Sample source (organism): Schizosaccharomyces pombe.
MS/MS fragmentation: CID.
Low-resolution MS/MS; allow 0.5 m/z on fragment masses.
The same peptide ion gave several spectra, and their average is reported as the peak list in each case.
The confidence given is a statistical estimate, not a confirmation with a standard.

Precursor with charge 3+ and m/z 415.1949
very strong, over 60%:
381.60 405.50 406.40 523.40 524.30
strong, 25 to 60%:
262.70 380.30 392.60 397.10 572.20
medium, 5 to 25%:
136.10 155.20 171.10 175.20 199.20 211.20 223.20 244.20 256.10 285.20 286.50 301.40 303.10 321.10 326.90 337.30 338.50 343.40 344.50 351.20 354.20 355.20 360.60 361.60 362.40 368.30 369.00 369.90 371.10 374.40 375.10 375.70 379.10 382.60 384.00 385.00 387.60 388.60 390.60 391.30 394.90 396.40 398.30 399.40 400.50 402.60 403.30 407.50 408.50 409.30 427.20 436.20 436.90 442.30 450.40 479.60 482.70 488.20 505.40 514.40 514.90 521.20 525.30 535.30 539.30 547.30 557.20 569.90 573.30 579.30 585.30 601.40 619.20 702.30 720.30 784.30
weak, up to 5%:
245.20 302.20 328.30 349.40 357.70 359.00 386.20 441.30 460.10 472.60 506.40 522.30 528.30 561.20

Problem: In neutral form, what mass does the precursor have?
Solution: 1242.563 Da, from (m/z − 1.00728) × 3.

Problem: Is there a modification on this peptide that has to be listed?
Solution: The answer is no.

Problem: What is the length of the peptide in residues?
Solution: The peptide is 11 residues long.

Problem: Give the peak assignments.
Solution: 175.20 [y1], 427.20 [y3], 784.30 [y6], 392.60 [y6^2+], 436.20 [y7^2+], 523.40 [y9^2+], 572.20 [y10^2+], 381.60 [y10^3+], 199.20 [b2], 460.10 [b5], 557.20 [b6], 720.30 [b7], 171.10 [a2], 136.10 [Imm-Y]

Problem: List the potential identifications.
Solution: TPSSSPYPHDR (0.99)

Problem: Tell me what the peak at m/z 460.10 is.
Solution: m/z 460.10, ion b5, the first 5 residues (TPSSS), charge 1+.

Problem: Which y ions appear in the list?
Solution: y1, y3, y6, y7, y9 and y10.